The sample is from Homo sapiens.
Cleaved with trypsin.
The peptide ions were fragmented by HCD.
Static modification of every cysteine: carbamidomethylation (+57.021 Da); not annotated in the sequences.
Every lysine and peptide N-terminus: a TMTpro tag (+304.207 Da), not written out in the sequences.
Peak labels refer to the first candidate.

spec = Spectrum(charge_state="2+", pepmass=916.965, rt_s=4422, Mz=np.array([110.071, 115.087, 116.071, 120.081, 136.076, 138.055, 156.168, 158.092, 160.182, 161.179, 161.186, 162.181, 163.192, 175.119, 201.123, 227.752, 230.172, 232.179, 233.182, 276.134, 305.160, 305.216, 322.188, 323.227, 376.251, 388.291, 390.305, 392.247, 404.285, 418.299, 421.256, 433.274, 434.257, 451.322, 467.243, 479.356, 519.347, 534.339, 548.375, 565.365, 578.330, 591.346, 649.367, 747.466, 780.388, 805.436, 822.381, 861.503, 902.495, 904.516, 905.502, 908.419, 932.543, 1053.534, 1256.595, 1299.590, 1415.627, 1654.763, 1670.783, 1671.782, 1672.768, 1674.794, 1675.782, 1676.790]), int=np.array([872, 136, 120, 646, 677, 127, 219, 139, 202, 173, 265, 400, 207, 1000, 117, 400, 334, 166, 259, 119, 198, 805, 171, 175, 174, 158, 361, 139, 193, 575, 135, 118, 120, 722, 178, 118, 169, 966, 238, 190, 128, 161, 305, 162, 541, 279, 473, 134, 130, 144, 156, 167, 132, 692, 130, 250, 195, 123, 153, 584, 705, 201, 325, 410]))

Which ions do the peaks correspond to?
175.119 (y1); 322.188 (y2); 421.256 (y3); 534.339 (y4); 649.367 (y5); 1053.534 (y8); 1415.627 (y11); 418.299 (b1); 578.330 (b2); 780.388 (b4); 1299.590 (b8); 158.092 (y1-17); 305.160 (y2-17); 390.305 (a1); 120.081 (Imm-F); 305.216 (intact tag)

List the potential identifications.
LCSDFQEDIVFR, 0.99

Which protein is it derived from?
Mitofusin-1 (MFN1, Q8IWA4), residues 512 to 523.

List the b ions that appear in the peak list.
b1, b2, b4 and b8.

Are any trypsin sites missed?
Count: 0.